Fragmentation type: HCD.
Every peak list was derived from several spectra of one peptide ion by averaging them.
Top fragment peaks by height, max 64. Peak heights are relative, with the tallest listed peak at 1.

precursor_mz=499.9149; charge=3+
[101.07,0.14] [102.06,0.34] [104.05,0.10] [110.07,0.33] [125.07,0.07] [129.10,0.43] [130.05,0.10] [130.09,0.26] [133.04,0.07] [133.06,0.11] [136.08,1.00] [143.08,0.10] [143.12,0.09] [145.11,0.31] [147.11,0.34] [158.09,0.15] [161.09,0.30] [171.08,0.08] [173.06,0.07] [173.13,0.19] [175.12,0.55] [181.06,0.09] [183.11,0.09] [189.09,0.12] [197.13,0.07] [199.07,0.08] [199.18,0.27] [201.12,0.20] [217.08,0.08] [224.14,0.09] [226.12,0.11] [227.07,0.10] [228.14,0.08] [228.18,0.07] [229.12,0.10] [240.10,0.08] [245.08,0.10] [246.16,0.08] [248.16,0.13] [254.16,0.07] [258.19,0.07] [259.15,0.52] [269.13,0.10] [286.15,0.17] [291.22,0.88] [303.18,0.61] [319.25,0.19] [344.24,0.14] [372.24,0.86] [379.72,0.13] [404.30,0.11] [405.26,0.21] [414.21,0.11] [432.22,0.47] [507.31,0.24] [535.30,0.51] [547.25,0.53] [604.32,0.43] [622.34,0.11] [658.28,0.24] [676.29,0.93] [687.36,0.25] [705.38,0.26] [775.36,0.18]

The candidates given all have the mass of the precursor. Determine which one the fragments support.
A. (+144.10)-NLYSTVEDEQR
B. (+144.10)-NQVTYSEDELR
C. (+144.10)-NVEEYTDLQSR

Best fit: A
Ion types: b and y; matched: 10 for A, 2 for B and 2 for C.

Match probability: 99%
Identified fragments: 101.07 imm. Q; 102.06 imm. E; 136.08 imm. Y; 145.11 whole tag; 158.09 y1-17; 161.09 internal ST-28; 171.08 internal ST-18; 173.13 internal TV-28; 175.12 y1; 183.11 internal TV-18; 189.09 internal ST; 201.12 internal TV; 217.08 internal ED-28; 227.07 internal ED-18; 229.12 internal VE; 245.08 internal ED; 259.15 b1; 286.15 y2-17; 303.18 y2; 344.24 a2; 372.24 b2; 414.21 y3-18; 432.22 y3; 507.31 a3; 535.30 b3; 547.25 y4; 604.32 b4-18; 622.34 b4; 658.28 y5-18; 676.29 y5; 705.38 b5-18; 775.36 y6